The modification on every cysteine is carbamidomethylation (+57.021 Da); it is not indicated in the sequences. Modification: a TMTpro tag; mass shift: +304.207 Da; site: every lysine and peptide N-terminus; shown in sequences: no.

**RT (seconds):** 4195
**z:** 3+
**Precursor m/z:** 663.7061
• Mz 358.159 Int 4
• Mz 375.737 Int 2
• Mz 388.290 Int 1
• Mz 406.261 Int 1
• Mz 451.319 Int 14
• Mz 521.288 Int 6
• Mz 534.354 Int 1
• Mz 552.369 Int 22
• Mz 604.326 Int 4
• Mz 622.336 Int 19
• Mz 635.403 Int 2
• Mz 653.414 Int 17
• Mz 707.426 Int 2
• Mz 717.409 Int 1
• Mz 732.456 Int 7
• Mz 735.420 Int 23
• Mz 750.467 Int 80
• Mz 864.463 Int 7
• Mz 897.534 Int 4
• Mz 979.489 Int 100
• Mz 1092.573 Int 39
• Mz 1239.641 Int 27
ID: TDTLEDLFPTTK
Reliability: 0.99
Close rivals: -
Molecular formula: C77[13C]14H147N15[15N]4O29
Precursor mass error: +0.1 ppm
Bonds covered: 11 of 11
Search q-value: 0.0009
Protein match: X-ray repair cross-complementing protein 5 (XRCC5, P13010)
Stretches of unproven order: none
Matched peaks: 358.159 -> int. LED; 375.737 -> y4++; 406.261 -> b1+; 451.319 -> y1+; 521.288 -> b2+; 534.354 -> y2-H2O+; 552.369 -> y2+; 604.326 -> b3-H2O+; 622.336 -> b3+; 635.403 -> y3-H2O+; 653.414 -> y3+; 707.426 -> a4+; 717.409 -> b4-H2O+; 732.456 -> y4-H2O+; 735.420 -> b4+; 750.467 -> y4+; 864.463 -> b5+; 897.534 -> y5+; 979.489 -> b6+; 1092.573 -> b7+; 1239.641 -> b8+

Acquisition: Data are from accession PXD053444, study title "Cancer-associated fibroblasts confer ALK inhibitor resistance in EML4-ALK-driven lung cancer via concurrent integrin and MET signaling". The sample was sourced from Homo sapiens. Sample details: run type: fraction series; extract: whole proteome (no phospho-enrichment); tmt channels: vehicle (DMSO) or ALK inhibitor (AL1), monoculture or coculture with fibroblasts, 4 replicates each; fraction: 16. Cleaved with trypsin. Run on Q Exactive.